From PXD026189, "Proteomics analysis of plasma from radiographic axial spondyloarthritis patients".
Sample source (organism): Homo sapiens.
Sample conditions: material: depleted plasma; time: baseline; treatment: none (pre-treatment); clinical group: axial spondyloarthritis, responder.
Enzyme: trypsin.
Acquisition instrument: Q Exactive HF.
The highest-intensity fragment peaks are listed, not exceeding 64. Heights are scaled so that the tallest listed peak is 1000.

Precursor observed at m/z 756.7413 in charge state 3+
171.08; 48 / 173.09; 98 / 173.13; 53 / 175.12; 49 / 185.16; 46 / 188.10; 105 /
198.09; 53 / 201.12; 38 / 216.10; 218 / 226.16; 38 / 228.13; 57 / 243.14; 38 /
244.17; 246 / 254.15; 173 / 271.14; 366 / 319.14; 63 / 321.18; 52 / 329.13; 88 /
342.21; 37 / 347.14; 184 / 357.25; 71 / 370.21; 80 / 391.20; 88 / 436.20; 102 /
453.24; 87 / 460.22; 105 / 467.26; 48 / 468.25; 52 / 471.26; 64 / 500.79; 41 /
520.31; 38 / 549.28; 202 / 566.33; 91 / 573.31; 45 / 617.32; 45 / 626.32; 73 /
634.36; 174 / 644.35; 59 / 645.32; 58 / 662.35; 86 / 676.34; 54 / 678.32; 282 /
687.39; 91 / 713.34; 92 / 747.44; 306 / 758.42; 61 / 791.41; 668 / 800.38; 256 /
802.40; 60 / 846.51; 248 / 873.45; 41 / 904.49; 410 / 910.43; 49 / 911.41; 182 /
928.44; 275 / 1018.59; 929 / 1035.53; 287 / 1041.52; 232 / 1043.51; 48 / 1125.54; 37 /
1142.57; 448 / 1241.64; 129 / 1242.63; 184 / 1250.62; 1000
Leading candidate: SLARRVYATILNAGTNTDGFK, low, 45%
Marked peaks:
- 910.43: y9
- 1250.62: y12
- 676.34: y13++
- 201.12: b2
- 342.21: b6++
- 846.51: b7
- 1018.59: b9
- 566.33: b10++
- 254.15: b3-H2O
- 500.79: b9-H2O++
- 173.13: a2
- 244.17: a3